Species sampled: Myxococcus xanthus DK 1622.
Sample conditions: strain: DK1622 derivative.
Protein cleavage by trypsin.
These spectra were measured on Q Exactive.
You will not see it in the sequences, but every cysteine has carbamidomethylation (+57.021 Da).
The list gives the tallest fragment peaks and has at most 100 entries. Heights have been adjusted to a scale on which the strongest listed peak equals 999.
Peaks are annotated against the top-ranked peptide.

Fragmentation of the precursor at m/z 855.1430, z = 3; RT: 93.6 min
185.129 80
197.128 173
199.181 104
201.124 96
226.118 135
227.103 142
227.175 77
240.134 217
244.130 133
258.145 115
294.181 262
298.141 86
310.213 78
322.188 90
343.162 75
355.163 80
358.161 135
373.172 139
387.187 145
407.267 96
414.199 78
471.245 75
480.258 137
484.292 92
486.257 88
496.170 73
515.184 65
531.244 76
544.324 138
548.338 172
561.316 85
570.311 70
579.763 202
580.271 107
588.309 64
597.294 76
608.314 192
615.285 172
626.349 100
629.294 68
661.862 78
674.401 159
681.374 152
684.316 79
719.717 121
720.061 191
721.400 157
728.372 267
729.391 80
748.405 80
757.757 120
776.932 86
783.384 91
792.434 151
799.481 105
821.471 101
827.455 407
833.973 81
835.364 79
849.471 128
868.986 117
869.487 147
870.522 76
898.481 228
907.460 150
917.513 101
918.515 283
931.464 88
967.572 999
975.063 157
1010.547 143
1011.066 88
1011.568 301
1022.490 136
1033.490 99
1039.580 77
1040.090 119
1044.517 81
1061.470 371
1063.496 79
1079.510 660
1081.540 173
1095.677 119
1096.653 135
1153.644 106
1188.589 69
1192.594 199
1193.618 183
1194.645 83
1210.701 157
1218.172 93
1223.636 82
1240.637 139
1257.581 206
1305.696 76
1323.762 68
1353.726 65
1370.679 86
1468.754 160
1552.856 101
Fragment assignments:
* 185.129 = AI internal
* 240.134 = b2-H2O
* 244.130 = DK internal
* 258.145 = b2
* 294.181 = y2
* 322.188 = LAH internal
* 343.162 = IND internal
* 355.163 = b3-H2O
* 358.161 = EDL internal
* 373.172 = b3
* 407.267 = y3
* 414.199 = AIND internal
* 471.245 = DLEI internal
* 484.292 = y9++
* 486.257 = b4
* 544.324 = y4
* 548.338 = y10++
* 561.316 = PAALAH internal
* 597.294 = b5-H2O
* 728.372 = b6
* 776.932 = y14++
* 799.481 = y7
* 827.455 = b7
* 849.471 = prec-NH3+++
* 868.986 = y16++
* 869.487 = y16++ 13C
* 870.522 = y8
* 898.481 = b8
* 918.515 = y17++
* 967.572 = y9
* 975.063 = y18++
* 1010.547 = b19++
* 1011.568 = b9
* 1039.580 = y19++
* 1040.090 = y19++ 13C
* 1095.677 = y10
* 1153.644 = y21++
* 1210.701 = y11
* 1218.172 = y22++
* 1223.636 = b11-NH3
* 1240.637 = b11
* 1323.762 = y12
* 1353.726 = b12
* 1468.754 = b13
* 1552.856 = y14
Candidates, best first: {"KEDLEIVAINDLDKPAALAHLFK": "very high, 99%"}
Modifications: none
Molecular formula: C117H191N29O35
Explained intensity: 49%
Bond coverage: 18 of 22
Source protein: Glyceraldehyde-3-phosphate dehydrogenase (gapA, Q1D8J1)
Protein positions: 25-47